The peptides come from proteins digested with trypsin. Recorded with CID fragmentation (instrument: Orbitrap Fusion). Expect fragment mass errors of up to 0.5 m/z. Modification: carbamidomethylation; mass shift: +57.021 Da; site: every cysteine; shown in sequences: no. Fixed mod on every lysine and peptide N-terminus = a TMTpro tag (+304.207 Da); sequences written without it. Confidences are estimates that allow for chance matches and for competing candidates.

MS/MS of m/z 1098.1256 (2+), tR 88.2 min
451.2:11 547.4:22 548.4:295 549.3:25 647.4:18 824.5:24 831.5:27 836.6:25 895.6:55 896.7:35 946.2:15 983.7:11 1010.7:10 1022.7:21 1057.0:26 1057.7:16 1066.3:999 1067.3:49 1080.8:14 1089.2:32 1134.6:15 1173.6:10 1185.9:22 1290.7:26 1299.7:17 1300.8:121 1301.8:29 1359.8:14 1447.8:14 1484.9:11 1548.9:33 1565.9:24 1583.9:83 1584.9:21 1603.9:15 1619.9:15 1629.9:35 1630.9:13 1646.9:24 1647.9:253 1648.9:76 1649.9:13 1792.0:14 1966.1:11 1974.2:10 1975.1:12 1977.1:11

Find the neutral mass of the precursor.
The neutral mass is 2194.237 Da, from (m/z − 1.00728) × 2.

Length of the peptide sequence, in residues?
Number of residues: 11.

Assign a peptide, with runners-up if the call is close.
VKGEYDM(ox)TVPK - 99%

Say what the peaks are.
548.4 y2
1647.9 b9
1300.8 b6
1648.9 b9 isotope
895.6 y5
1629.9 b9-H2O
1548.9 b8
1089.2 p-H2O 2+
1301.8 b6 isotope
836.6 b2
549.3 y2 isotope
824.5 b9 2+
1185.9 b5
1022.7 b4
647.4 y3
1447.8 b7

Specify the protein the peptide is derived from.
Neuroblast differentiation-associated protein AHNAK (AHNAK, Q09666), residues 960 to 970.

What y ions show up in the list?
y2, y3 and y5.